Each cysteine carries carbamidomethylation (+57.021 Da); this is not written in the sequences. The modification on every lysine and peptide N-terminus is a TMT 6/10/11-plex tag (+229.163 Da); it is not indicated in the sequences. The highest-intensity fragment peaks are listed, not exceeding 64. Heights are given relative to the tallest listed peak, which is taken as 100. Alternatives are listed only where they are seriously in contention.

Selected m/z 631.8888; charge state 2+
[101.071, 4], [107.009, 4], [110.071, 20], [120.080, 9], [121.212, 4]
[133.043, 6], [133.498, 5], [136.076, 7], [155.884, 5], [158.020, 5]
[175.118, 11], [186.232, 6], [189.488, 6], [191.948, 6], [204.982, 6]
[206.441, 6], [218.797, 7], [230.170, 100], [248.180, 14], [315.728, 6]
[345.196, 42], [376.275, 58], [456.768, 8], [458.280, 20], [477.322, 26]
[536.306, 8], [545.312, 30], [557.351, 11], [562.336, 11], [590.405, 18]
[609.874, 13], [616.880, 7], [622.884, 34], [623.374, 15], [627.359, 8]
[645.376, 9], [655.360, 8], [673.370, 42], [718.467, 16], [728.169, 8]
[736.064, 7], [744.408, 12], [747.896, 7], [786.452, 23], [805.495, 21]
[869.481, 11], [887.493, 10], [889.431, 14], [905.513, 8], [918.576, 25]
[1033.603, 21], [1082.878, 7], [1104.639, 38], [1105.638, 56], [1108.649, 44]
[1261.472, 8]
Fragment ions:
| m/z | ion |
|---|---|
| 376.275 | y1 +K |
| 477.322 | y2 +T |
| 590.405 | y3 +L |
| 718.467 | y4 +Q |
| 805.495 | y5 +S |
| 918.576 | y6 +L |
| 345.196 | b1 +D |
| 458.280 | b2 +L |
| 545.312 | b3 +S |
| 673.370 | b4 +Q |
| 786.452 | b5 +L |
| 887.493 | b6 +T |
| 655.360 | b4-H2O |
| 645.376 | a4 |
| 622.884 | prec-H2O++ |
| 623.374 | prec-NH3++ |
| 101.071 | imm. Q |
| 230.170 | intact tag |
Suggested sequence: DLSQLTK, probability 98%
Mods: only the fixed ones
Elemental formula: C50[13C]8H101N11[15N]2O17
Calculated monoisotopic mass: 1261.7647 Da
Precursor mass error: -1.3 ppm
Explained intensity: 53%
Backbone bonds with an ion: 6 of 6
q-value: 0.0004

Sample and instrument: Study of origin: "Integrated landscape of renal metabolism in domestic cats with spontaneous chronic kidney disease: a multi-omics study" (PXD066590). Organism of origin: Felis catus. Enzyme used for proteolysis: trypsin. These spectra were measured on Orbitrap Fusion Lumos.